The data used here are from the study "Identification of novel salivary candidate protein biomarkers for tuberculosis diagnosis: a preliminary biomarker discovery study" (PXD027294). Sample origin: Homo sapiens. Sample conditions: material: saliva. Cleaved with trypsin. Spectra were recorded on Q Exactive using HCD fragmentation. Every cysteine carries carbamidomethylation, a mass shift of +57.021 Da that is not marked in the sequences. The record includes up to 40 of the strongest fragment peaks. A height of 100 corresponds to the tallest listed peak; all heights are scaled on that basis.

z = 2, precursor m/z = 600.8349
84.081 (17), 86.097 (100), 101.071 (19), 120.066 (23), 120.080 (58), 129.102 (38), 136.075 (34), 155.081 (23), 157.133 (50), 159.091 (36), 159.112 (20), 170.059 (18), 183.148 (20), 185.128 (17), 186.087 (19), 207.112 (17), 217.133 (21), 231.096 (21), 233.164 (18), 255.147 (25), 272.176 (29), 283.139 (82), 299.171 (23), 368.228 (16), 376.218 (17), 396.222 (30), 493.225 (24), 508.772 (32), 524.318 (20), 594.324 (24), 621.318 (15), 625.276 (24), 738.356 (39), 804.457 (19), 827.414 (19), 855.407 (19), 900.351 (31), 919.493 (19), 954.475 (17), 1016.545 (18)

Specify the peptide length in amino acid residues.
Peptide length = 11 residues.

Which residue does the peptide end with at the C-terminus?
Threonine [T].

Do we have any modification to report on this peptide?
No, nothing to report.

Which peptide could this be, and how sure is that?
ALPGQLKPFET
Posterior probability: 0.99

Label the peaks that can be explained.
immonium K-NH3 84.081; immonium L/I 86.097; immonium Q 101.071; y1 120.066; immonium F 120.080; a2 157.133; b2 185.128; y2-H2O 231.096; int PGQ 283.139; int GQL 299.171; int LPGQ 396.222; y4 493.225; y9^2+ 508.772; int PGQLK 524.318; y5 621.318; y8 919.493; y9 1016.545

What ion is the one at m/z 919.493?
The peak at m/z 919.493 comes from y8, that is, the last 8 residues (GQLKPFET), charge 1+.

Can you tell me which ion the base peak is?
m/z 86.097 = immonium L/I; the immonium ion of leucine or isoleucine.

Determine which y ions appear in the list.
y1, y4, y5, y8 and y9.